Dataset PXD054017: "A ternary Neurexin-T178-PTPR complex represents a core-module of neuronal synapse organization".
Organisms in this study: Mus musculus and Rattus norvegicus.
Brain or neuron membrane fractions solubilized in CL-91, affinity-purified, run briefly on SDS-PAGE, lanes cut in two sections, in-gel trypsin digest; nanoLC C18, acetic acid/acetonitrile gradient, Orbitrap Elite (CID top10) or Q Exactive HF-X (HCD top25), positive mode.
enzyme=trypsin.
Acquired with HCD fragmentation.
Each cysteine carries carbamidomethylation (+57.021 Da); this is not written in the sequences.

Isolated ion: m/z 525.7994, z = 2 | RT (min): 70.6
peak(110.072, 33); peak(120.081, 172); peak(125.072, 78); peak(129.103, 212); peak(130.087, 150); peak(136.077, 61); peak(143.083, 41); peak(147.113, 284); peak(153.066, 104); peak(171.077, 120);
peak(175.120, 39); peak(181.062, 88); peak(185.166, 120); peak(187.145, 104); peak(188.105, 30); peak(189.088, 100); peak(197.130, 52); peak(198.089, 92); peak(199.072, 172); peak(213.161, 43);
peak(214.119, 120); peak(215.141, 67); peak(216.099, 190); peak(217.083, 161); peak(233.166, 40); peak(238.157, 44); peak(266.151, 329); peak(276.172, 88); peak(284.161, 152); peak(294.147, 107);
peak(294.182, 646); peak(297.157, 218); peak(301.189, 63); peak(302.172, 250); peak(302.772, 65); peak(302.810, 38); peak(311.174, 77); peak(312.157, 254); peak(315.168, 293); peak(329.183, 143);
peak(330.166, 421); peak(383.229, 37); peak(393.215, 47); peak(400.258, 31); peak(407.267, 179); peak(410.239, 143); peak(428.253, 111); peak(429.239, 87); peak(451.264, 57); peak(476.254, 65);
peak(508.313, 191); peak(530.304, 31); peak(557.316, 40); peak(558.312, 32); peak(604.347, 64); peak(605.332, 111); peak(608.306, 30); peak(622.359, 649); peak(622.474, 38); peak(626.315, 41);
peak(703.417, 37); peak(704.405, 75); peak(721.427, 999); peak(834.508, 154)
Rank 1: (+27.99)-STLVNTLFK
Match confidence: high, 90%
Other possibilities: -
Modifications: formylation on the N-terminus | Calculated monoisotopic mass: 1049.5757 Da | Cleavages seen: 7 of 8 | Neutral mass: 1049.584 Da | Residues the ladder does not order: S1-T2
Annotated peaks: F immonium at 120.081, y(1)-H2O+ at 129.103, y(1)-NH3+ at 130.087, y(1)+ at 147.113, int(LV-CO) at 185.166, int(TL-CO) at 187.145, int(NT-CO) at 188.105, a(2)+ at 189.088, int(TL-H2O) at 197.130, int(NT-H2O) at 198.089, b(2)-H2O+ at 199.072, int(LV) at 213.161, int(VN) at 214.119, int(TL) at 215.141, int(NT) at 216.099, b(2)+ at 217.083, y(2)-H2O+ at 276.172, y(2)+ at 294.182, int(VNT-H2O) at 297.157, a(3)+ at 302.172, int(NTL-H2O) at 311.174, b(3)-H2O+ at 312.157, int(VNT) at 315.168, int(NTL) at 329.183, b(3)+ at 330.166, y(3)+ at 407.267, int(TLVN) at 428.253, b(4)+ at 429.239, int(NTLF) at 476.254, y(4)+ at 508.313, y(5)-H2O+ at 604.347, y(5)-NH3+ at 605.332, y(5)+ at 622.359, b(6)-H2O+ at 626.315, y(6)-H2O+ at 703.417, y(6)-NH3+ at 704.405, y(6)+ at 721.427, y(7)+ at 834.508